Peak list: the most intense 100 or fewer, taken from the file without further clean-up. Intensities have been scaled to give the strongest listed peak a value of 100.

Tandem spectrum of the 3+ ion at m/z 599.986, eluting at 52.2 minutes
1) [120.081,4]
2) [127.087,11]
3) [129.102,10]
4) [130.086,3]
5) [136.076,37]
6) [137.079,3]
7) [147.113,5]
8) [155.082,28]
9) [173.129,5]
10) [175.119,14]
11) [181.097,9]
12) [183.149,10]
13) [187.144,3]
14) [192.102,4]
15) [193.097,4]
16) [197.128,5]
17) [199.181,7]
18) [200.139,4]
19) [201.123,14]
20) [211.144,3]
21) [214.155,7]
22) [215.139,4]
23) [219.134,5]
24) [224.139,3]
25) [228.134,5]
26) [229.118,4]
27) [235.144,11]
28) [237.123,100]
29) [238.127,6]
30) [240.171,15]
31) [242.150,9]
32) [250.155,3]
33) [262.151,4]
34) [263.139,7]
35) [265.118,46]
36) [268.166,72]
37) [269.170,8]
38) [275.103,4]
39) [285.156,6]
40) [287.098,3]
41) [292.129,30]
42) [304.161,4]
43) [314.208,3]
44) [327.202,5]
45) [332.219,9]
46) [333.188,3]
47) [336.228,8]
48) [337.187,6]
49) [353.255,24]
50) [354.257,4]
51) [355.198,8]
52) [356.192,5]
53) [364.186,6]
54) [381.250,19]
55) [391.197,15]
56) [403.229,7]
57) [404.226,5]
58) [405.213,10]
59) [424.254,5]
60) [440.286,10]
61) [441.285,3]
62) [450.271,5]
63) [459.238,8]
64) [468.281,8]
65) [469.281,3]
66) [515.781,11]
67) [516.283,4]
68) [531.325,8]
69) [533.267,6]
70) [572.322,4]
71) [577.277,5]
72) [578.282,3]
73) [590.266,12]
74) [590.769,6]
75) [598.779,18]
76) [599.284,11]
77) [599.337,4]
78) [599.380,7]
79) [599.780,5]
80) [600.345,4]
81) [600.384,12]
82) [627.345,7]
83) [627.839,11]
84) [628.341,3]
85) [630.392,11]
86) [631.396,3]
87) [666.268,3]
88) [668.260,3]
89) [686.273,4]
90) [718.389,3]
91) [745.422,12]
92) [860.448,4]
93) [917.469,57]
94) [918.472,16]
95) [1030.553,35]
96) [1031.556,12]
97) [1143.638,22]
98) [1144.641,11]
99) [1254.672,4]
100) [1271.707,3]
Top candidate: TYVYQLIGDDVKVER
Confidence: 0.99
Monoisotopic mass: 1796.9309 Da; Explained intensity: 54%; Cleavages seen: 13 of 14; Source protein: Vacuolar protein sorting-associated protein 29 (VPS29, Q9UBQ0); Position in protein: 162-176; Species: Homo sapiens; Observed mass: 1796.936 Da; Residues whose order the peaks leave open: T1-Y2
Marked peaks:
m/z 136.076: Imm-Y
m/z 137.079: Imm-Y 13C
m/z 175.119: y1
m/z 201.123: int. VE-CO
m/z 214.155: int. QL-CO
m/z 229.118: int. VE
m/z 235.144: int. YV-CO
m/z 237.123: a2
m/z 238.127: a2 13C
m/z 242.150: int. QL
m/z 263.139: int. YV
m/z 265.118: b2
m/z 292.129: int. YQ
m/z 304.161: y2
m/z 364.186: b3
m/z 391.197: int. VYQ
m/z 403.229: y3
m/z 405.213: int. YQL
m/z 459.238: y8 2+
m/z 515.781: y9 2+
m/z 516.283: y9 2+ 13C
m/z 531.325: y4
m/z 572.322: y10 2+
m/z 627.345: y11-H2O 2+
m/z 627.839: y11-NH3 2+
m/z 628.341: y11-NH3 2+ 13C
m/z 630.392: y5
m/z 631.396: y5 13C
m/z 745.422: y6
m/z 860.448: y7
m/z 917.469: y8
m/z 918.472: y8 13C
m/z 1030.553: y9
m/z 1031.556: y9 13C
m/z 1143.638: y10
m/z 1144.641: y10 13C
m/z 1254.672: y11-NH3
m/z 1271.707: y11

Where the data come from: The sample was obtained from Homo sapiens. Conditions of this sample: clinical group: histologically normal; time: adult; material: monocytes; extract: basic reversed-phase peptide fractionation; method: basic reversed-phase fractionation, LTQ Orbitrap Elite; fraction: 14. Peptide fragmentation: HCD.